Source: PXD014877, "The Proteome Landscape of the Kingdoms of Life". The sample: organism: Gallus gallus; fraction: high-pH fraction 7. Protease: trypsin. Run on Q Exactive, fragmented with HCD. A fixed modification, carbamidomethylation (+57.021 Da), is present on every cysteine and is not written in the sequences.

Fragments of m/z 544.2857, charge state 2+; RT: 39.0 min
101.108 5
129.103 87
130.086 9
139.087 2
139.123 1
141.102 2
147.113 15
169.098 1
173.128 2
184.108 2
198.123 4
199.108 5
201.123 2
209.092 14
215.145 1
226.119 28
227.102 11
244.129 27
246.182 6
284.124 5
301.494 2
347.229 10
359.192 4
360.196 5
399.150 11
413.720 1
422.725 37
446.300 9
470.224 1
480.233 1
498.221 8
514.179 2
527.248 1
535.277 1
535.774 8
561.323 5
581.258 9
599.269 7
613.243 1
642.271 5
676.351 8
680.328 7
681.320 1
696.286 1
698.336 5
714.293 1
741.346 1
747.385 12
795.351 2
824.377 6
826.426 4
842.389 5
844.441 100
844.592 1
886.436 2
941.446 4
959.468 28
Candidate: KDPADDVTVK 0.99
Molecular formula: C46H78N12O18 | Precursor error: +1.1 ppm | Share of listed intensity explained: 87% | Bond coverage: 9 of 9 | Stretches of unproven order: none
Peaks accounted for: 147.11 (y1), 246.18 (y2), 347.23 (y3), 446.30 (y4), 561.32 (y5), 676.35 (y6), 747.39 (y7), 844.44 (y8), 422.73 (y8++), 959.47 (y9), 480.23 (y9++), 244.13 (b2), 527.25 (b5), 642.27 (b6), 741.35 (b7), 842.39 (b8), 941.45 (b9), 129.10 (y1-H2O), 130.09 (y1-NH3), 826.43 (y8-H2O), 413.72 (y8-H2O++), 226.12 (b2-H2O), 227.10 (b2-NH3), 824.38 (b8-H2O), 101.11 (a1), 535.28 (precursor-H2O++), 535.77 (precursor-NH3++), 141.10 (int. PA-CO), 169.10 (int. PA), 173.13 (int. VT-CO), 201.12 (int. VT), 284.12 (int. DPA), 399.15 (int. DPAD), 498.22 (int. PADDV), 599.27 (int. PADDVT)